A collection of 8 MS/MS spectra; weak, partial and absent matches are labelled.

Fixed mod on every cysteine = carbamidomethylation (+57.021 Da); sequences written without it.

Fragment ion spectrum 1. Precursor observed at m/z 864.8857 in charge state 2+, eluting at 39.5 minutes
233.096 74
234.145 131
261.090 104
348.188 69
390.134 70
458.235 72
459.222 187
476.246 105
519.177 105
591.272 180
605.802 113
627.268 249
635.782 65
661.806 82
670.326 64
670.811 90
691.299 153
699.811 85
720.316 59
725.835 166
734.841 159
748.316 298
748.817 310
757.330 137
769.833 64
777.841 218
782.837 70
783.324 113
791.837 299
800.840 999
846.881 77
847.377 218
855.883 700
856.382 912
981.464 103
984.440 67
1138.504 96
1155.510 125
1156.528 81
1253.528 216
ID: MEEEILLLEDQNSK with a calcium ion in place of two protons (+37.947 Da) (unlocalised) (high, 90%)
Interpreted peaks:
- 856.382: precursor-NH3++
- 855.883: precursor-H2O++
- 1253.528: b10+
- 459.222: y4-NH3+
- 591.272: y5+
- 725.835: y12-H2O++
- 734.841: y12++
- 234.145: y2+
- 605.802: y10++
- 476.246: y4+
- 519.177: b4+
- 261.090: b2+
- 1138.504: b9+
- 661.806: y11-NH3++
- 233.096: a2+
- 458.235: y4-H2O+
- 390.134: b3+
- 348.188: y3+
- 984.440: y8+
- 670.326: y11++

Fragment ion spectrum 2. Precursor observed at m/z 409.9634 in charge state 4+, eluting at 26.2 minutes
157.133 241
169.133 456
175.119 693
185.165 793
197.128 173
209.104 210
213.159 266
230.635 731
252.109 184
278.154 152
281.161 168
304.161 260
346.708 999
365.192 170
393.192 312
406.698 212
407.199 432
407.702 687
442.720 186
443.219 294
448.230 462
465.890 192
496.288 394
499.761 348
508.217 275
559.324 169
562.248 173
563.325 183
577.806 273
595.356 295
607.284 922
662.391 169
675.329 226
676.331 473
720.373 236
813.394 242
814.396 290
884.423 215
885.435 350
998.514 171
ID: unknown

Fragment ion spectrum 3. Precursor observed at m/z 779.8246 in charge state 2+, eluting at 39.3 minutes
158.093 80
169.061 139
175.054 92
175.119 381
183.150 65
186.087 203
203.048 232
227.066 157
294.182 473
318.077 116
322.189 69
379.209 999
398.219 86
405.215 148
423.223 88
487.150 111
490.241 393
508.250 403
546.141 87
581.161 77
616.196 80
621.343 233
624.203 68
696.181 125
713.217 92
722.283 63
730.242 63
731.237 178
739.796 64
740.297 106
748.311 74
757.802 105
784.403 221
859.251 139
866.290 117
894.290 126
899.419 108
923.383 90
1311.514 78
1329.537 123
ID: GQGTYEDYLEGFR with an aluminium ion in place of three protons (+23.958 Da) (unlocalised) (high, 90%)
Interpreted peaks:
- 379.209: y3+
- 508.250: y4+
- 490.241: y4-H2O+
- 175.119: y1+
- 621.343: y5+
- 784.403: y6+
- 186.087: b2+
- 169.061: b2-NH3+
- 899.419: y7+
- 158.093: a2+
- 322.189: y2+

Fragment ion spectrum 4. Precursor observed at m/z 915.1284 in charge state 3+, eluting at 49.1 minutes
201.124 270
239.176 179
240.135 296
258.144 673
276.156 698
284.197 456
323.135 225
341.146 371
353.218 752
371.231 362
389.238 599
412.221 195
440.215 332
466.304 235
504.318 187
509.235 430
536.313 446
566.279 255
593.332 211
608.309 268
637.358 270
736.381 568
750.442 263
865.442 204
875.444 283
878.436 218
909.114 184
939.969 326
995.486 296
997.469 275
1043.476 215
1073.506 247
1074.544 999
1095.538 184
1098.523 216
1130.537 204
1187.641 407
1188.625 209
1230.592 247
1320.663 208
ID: GIISILDEECLRPGEATDLTFLEK plus an aluminium ion in place of three protons (+23.958 Da), site not determined (high, 90%)
Interpreted peaks:
- 353.218: b4-H2O+
- 276.156: y2+
- 258.144: y2-H2O+
- 389.238: y3+
- 736.381: b7+
- 284.197: b3+
- 536.313: y4+
- 371.231: b4+
- 939.969: y16++
- 995.486: y17-H2O++
- 875.444: y15++
- 997.469: b18++
- 201.124: internal-IS
- 637.358: y5+
- 750.442: y6+
- 1230.592: y21++
- 466.304: b5-H2O+
- 1320.663: y12+
- 865.442: b8+
- 1130.537: y19++
- 1095.538: b20-H2O++
- 909.114: precursor-H2O+++

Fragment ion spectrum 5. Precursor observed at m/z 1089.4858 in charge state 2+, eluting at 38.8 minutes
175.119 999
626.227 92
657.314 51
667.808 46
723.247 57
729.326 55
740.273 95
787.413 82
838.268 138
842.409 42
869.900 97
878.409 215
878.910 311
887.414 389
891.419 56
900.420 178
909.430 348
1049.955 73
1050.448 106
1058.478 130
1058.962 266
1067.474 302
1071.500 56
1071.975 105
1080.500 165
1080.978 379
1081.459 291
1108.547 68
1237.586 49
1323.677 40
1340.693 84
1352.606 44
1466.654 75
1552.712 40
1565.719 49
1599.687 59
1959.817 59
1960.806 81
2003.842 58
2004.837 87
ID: NMDPLNDNVATLLHQSSDR with a potassium ion in place of a proton (+37.956 Da); the site is not settled (low, 40%)
Interpreted peaks:
- 175.119: y1+
- 1080.978: precursor-NH3++
- 838.268: b7+
- 2004.837: b18+ iso1
- 1340.693: y12+
- 2003.842: b18+
- 723.247: b6+
- 729.326: y6+
- 842.409: y7+
- 1323.677: y12-NH3+
- 1552.712: y14-NH3+

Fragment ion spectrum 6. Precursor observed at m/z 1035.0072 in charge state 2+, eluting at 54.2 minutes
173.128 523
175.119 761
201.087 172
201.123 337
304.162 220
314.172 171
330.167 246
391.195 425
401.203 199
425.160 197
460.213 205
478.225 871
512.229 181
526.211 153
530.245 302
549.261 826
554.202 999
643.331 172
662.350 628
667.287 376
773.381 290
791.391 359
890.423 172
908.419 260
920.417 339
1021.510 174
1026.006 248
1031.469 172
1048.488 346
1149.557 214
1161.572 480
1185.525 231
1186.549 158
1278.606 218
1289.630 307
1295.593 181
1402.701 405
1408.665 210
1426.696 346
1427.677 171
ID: SLEAEILQLQEELASSER and an aluminium ion in place of three protons (+23.958 Da), position not fixed by the fragments (high, 90%)
Interpreted peaks:
- 554.202: b5+
- 478.225: y4+
- 549.261: y5+
- 175.119: y1+
- 662.350: y6+
- 173.128: a2+
- 1161.572: y10+
- 391.195: y3+
- 1402.701: y12+
- 667.287: b6+
- 791.391: y7+
- 1048.488: y9+
- 920.417: y8+
- 201.123: b2+
- 1289.630: y11+
- 773.381: y7-H2O+
- 908.419: b8+
- 1026.006: precursor-H2O++
- 330.167: b3+
- 304.162: y2+
- 1278.606: b11+
- 1149.557: b10+
- 460.213: y4-H2O+
- 401.203: b4+
- 1021.510: b9+
- 201.087: internal-EA
- 1031.469: y9-NH3+
- 890.423: b8-H2O+
- 314.172: internal-LEA
- 526.211: a5+

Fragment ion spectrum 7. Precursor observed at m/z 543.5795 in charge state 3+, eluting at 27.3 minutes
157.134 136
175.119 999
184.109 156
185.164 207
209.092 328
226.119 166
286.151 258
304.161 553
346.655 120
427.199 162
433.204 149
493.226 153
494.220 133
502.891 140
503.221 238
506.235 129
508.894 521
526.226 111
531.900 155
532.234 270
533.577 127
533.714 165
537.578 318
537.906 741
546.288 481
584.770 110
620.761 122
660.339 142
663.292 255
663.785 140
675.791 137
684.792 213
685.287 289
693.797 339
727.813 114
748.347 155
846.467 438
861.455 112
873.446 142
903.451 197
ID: NKQEVMISDLEER plus a calcium ion in place of two protons (+37.947 Da), site not determined (high, 90%)
Interpreted peaks:
- 175.119: y1+
- 537.906: precursor-NH3+++
- 304.161: y2+
- 546.288: y4+
- 693.797: y11++
- 537.578: precursor-H2O+++
- 685.287: y11-NH3++
- 286.151: y2-H2O+
- 663.292: b11++
- 684.792: y11-H2O++
- 226.119: b2-NH3+
- 533.714: b9-NH3++
- 748.347: y6+
- 433.204: y3+
- 620.761: y10-H2O++
- 727.813: b12++

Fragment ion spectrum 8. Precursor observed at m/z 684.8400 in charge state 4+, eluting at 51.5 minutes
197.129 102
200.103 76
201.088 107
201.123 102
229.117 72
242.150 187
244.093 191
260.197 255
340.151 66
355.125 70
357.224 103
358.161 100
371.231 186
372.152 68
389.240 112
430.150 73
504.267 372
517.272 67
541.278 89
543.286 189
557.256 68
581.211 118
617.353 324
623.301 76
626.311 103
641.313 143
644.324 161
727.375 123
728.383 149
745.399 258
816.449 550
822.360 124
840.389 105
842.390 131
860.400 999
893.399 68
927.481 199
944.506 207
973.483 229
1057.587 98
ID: KLDGETTDLQDQIAELQAQIDELK with a sodium ion in place of a proton (+21.982 Da); the site is not settled (high, 90%)
Interpreted peaks:
- 860.400: b8+
- 816.449: y7+
- 504.267: y4+
- 617.353: y5+
- 260.197: y2+
- 973.483: b9+
- 944.506: y8+
- 927.481: y8-NH3+
- 244.093: internal-QD
- 242.150: internal-LQ
- 371.231: y3-H2O+
- 644.324: b6+
- 728.383: y6-NH3+
- 842.390: b8-H2O+
- 389.240: y3+
- 840.389: b15++
- 626.311: b6-H2O+
- 201.123: internal-LD-CO
- 358.161: internal-IDE
- 1057.587: y9+
- 200.103: internal-QA
- 229.117: internal-LD
- 372.152: internal-QDQ
- 340.151: internal-IDE-H2O

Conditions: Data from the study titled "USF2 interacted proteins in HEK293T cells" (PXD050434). Sample source (organism): Homo sapiens. GFP-USF2 overexpressed in HEK293T; GFP-Trap magnetic bead pull-down; eluates purified and analysed by LC-MS/MS on an Orbitrap Exploris 240. Conditions of this sample: strain: HEK293T; material: cells; genotype: overexpression of GFP-USF2; treatment: GFP-Trap pull-down (bait GFP-USF2); extract: GFP-Trap eluate. Peptides were generated by digestion with trypsin. Run on Orbitrap Exploris 240, fragmented with HCD.